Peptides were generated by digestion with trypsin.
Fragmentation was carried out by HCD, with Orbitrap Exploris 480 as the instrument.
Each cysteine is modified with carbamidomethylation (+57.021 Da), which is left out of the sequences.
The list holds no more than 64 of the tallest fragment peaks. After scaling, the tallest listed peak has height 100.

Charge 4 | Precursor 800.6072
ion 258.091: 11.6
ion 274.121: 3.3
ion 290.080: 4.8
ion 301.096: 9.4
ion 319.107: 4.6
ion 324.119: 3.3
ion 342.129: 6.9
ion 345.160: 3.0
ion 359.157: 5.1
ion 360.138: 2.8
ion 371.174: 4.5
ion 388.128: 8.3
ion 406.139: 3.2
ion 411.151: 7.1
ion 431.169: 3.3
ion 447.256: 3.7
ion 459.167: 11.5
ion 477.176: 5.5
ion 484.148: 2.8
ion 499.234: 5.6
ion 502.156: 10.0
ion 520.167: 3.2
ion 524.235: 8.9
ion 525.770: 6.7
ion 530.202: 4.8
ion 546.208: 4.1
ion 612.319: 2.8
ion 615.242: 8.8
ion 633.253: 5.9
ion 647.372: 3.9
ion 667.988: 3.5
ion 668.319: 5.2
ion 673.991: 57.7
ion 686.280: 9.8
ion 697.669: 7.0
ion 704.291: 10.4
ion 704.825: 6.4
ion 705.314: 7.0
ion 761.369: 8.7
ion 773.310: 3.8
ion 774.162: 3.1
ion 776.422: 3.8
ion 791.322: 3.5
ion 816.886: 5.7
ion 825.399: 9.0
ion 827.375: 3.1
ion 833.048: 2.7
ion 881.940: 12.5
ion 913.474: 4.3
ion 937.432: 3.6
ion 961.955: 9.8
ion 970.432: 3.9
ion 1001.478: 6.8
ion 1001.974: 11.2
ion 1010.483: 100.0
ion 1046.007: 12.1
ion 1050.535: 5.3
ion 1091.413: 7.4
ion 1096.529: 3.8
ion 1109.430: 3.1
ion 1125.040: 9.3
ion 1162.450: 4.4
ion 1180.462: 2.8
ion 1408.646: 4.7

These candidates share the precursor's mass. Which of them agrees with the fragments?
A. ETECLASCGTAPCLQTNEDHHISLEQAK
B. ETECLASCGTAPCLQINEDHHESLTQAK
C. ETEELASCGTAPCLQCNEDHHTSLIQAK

Final answer: B, ETECLASCGTAPCLQINEDHHESLTQAK.

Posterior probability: 99%
Annotation:
258.091 → int PC
274.121 → int CL
290.080 → int EC
301.096 → int ASC-H2O
319.107 → int ASC
342.129 → b3-H2O
345.160 → int CLA
360.138 → b3
371.174 → int PCL
406.139 → int SCGT
447.256 → y4
499.234 → int PCLQ
502.156 → b4-H2O
520.167 → b4
525.770 → y9++
612.319 → int PCLQI
615.242 → b5-H2O
633.253 → b5
647.372 → y6
673.991 → y17+++
686.280 → b6-H2O
697.669 → y18+++
704.291 → b6
704.825 → y12++
761.369 → y13++
773.310 → b7-H2O
776.422 → y7
791.322 → b7
816.886 → y14-NH3++
825.399 → y14++
881.940 → y15++
913.474 → y8
961.955 → y16++
1001.478 → y17-H2O++
1001.974 → y17-NH3++
1010.483 → y17++
1046.007 → y18++
1050.535 → y9
1091.413 → b10-H2O
1096.529 → y19++
1109.430 → b10
1125.040 → y20++
1162.450 → b11-H2O
1180.462 → b11
1408.646 → y12